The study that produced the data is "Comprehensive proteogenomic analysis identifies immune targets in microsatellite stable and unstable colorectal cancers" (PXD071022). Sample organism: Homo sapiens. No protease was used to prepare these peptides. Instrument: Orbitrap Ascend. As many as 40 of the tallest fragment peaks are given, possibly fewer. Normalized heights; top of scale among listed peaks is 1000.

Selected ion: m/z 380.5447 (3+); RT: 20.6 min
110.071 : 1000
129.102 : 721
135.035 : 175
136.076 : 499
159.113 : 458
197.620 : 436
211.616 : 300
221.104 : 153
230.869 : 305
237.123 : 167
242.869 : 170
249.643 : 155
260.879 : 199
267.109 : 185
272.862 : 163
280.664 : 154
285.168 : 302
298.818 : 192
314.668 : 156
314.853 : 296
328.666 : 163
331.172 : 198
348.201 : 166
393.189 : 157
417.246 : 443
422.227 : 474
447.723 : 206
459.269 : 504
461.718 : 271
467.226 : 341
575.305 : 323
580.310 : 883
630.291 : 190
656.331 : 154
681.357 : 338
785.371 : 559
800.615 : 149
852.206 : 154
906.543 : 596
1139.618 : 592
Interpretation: RSSKTYERL
Reliability: firm
Other candidates: none
Mods: none; Elemental formula: C48H82N16O16; Mass error: +2.5 ppm; Explained intensity: 28%; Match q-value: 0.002; Protein: Fibronectin type-III domain-containing protein 3A (FNDC3A, Q9Y2H6); Protein's organism: Homo sapiens; Measured neutral mass: 1138.612 Da
Peak assignments:
110.071 : 1000 <unknown>
129.102 : 721 <unknown>
135.035 : 175 <unknown>
136.076 : 499 <Y immonium>
159.113 : 458 <unknown>
197.620 : 436 <unknown>
211.616 : 300 <unknown>
221.104 : 153 <unknown>
230.869 : 305 <unknown>
237.123 : 167 <unknown>
242.869 : 170 <unknown>
249.643 : 155 <unknown>
260.879 : 199 <unknown>
267.109 : 185 <unknown>
272.862 : 163 <unknown>
280.664 : 154 <b5(2+)>
285.168 : 302 <unknown>
298.818 : 192 <unknown>
314.668 : 156 <unknown>
314.853 : 296 <unknown>
328.666 : 163 <unknown>
331.172 : 198 <b3>
348.201 : 166 <unknown>
393.189 : 157 <unknown>
417.246 : 443 <y3>
422.227 : 474 <unknown>
447.723 : 206 <unknown>
459.269 : 504 <b4>
461.718 : 271 <unknown>
467.226 : 341 <unknown>
575.305 : 323 <unknown>
580.310 : 883 <y4>
630.291 : 190 <unknown>
656.331 : 154 <unknown>
681.357 : 338 <y5>
785.371 : 559 <unknown>
800.615 : 149 <unknown>
852.206 : 154 <unknown>
906.543 : 596 <unknown>
1139.618 : 592 <p>